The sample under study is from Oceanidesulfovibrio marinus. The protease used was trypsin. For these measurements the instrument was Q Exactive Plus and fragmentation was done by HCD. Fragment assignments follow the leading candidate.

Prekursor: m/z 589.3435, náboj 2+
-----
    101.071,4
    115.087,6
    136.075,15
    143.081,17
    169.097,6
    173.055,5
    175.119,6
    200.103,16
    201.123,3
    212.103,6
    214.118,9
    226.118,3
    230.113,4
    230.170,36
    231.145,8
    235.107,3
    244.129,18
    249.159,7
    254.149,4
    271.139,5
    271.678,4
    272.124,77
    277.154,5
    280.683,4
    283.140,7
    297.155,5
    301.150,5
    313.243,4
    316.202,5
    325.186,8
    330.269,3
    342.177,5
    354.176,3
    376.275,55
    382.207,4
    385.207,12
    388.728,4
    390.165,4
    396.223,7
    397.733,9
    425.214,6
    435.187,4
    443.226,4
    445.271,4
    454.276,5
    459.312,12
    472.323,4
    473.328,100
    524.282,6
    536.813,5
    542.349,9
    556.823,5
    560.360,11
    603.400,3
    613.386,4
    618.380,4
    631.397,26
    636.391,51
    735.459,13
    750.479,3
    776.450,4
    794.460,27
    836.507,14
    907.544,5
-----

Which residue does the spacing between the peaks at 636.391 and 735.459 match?
The distance between the peaks is 99.068, which fits the residue mass of valine (V), 99.068.

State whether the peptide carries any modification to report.
Yes, namely a TMT 6/10/11-plex tag on K9.

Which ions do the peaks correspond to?
101.071 immonium Q, 115.087 a2, 136.075 immonium Y, 143.081 b2, 200.103 int(AQ), 201.123 int(TV), 212.103 int(QT-H2O), 214.118 b3, 230.113 int(QT), 230.170 tag ion, 271.139 int(AAQ), 283.140 int(AQT-H2O), 301.150 int(AQT), 342.177 b4, 376.275 y1, 425.214 b5-H2O, 443.226 b5, 473.328 y2, 524.282 b6-H2O, 618.380 y3-H2O, 636.391 y3, 735.459 y4, 836.507 y5

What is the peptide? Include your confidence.
AAAQTVYPK(tmt) [almost certain]

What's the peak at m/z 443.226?
The identity of the m/z 443.226 peak is b5: the first 5 residues (AAAQT), charge 1+.

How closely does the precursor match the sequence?
The computed m/z is 589.3426; the error is therefore +1.6 ppm.